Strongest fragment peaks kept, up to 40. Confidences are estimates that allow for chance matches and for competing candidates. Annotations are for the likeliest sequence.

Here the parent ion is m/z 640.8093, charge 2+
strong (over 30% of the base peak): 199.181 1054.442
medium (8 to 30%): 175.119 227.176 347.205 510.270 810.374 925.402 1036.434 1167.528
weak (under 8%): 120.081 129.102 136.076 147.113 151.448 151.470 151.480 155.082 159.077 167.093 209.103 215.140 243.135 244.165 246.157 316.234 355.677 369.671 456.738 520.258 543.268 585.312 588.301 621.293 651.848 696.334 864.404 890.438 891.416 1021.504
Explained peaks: immonium Y (136.076) | y1 (175.119) | a2 (199.181) | internal-IE-CO (215.140) | b2 (227.176) | internal-IE (243.135) | y2 (246.157) | y3 (347.205) | y4 (510.270) | y5 (696.334) | y6 (810.374) | y7 (925.402) | y8-H2O (1036.434) | y8 (1054.442) | y9 (1167.528)
Proposed peptides:
* LIEDNE(cam)YTAR | 0.90
Modifications: carbamidomethylation on E6
Theoretical neutral mass: 1279.6044 Da
Cleavages seen: 9 of 9
Stretches of unproven order: none

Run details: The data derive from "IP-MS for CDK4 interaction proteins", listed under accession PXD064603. Material from Homo sapiens was analysed. Sample conditions: strain: HEK-293T; material: cells; genotype: Flag empty vector; treatment: anti-Flag immunoprecipitation; time: 48 h after transfection; extract: Flag M2-agarose pull-down, SDS-PAGE. The protease here was trypsin. Measured on Orbitrap Fusion Lumos (HCD).